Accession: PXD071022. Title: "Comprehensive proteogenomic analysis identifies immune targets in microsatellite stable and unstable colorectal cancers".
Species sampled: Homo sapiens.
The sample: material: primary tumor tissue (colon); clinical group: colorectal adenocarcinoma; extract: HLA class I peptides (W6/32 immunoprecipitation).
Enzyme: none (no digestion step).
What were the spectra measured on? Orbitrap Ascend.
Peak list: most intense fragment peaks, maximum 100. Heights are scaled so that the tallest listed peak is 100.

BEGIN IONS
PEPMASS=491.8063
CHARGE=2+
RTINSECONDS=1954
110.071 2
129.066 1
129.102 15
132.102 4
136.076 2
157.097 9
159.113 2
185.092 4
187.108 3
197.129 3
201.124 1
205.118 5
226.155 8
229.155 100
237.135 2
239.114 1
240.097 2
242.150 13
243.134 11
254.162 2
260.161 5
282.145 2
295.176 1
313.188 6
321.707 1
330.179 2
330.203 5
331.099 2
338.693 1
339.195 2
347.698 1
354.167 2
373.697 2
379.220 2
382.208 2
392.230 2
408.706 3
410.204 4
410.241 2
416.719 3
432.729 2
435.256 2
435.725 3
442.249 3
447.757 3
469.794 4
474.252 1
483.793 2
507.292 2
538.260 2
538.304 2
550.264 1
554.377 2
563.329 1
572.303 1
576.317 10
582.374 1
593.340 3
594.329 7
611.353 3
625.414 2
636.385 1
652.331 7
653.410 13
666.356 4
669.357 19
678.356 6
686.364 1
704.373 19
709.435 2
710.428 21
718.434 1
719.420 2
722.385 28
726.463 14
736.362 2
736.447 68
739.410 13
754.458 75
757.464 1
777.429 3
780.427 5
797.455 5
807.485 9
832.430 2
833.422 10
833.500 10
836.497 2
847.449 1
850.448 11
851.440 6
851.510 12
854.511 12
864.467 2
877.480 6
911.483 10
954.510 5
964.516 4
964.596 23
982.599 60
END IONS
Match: KPRTVATPL
Probability correct: 99%
Alternative assignments: nothing close
Chemical formula: C44H79N13O12; Calculated monoisotopic mass: 981.5971 Da; Precursor mass error: +0.9 ppm; Intensity explained: 42%; Cleavages seen: 6 of 8; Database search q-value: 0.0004; Protein match: Eukaryotic translation initiation factor 4H (EIF4H, Q15056); Residues: 214-222; Protein's organism: Homo sapiens; Observed mass: 981.598 Da; Order not shown by the fragments: R3-V5
Assignments: 132.102 y1, 226.155 b2, 229.155 y2, 330.203 y3, 554.377 a5, 582.374 b5, 625.414 a6, 636.385 b6-NH3, 653.410 b6, 726.463 a7, 736.447 b7-H2O, 754.458 b7, 757.464 y7, 833.500 b8-H2O, 836.497 y8-H2O, 851.510 b8, 854.511 y8
Probable second peptide in the scan: SPKPPSQQL [z=2] - 185.092 b2, 260.161 y2, 313.188 b3, 410.241 b4, 507.292 b5, 572.303 y5, 594.329 b6, 669.357 y6, 722.385 b7, 797.455 y7, 850.448 b8